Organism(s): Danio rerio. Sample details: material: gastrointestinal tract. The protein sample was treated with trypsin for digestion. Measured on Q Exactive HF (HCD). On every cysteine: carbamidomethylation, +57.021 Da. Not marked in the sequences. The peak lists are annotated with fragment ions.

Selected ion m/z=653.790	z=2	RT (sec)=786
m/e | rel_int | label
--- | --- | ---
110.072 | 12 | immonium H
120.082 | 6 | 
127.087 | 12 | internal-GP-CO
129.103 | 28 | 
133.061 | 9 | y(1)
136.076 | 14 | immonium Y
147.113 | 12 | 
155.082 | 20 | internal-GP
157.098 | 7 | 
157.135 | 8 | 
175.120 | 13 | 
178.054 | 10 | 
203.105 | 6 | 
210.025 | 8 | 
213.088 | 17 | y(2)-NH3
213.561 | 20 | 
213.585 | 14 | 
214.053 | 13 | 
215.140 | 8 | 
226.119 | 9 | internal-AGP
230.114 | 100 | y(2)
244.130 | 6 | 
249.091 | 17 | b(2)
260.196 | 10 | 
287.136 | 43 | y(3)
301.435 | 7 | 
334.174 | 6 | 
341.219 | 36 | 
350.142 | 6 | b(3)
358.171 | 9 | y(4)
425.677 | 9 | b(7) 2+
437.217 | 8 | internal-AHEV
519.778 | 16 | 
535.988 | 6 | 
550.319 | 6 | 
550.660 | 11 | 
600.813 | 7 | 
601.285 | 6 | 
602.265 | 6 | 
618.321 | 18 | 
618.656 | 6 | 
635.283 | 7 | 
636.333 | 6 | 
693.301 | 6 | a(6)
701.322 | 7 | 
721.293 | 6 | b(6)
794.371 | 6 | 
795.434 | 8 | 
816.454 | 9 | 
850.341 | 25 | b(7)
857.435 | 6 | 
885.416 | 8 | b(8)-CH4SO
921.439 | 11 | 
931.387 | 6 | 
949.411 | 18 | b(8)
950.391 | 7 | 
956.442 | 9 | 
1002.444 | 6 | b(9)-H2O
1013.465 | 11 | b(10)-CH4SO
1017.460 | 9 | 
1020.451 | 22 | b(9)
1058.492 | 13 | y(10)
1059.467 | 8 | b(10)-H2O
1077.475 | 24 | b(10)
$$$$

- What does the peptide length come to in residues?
  Residue count: 12.

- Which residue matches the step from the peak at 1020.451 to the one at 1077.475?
  The gap comes to 57.024. The residue that fits is glycine (G), residue mass 57.021.

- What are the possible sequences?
  TM(ox)TYAHEVAGPN - 99%

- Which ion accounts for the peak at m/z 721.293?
  It is b(6) at m/z 721.293: the first 6 residues (TMTYAH), charge 1+.

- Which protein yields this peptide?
  Pyridoxal kinase (pdxka, A0A8M9QJU9), residues 263 to 274.

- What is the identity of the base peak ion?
  m/z: 230.114 | Ion: y(2) | Description: the last 2 residues (PN), charge 1+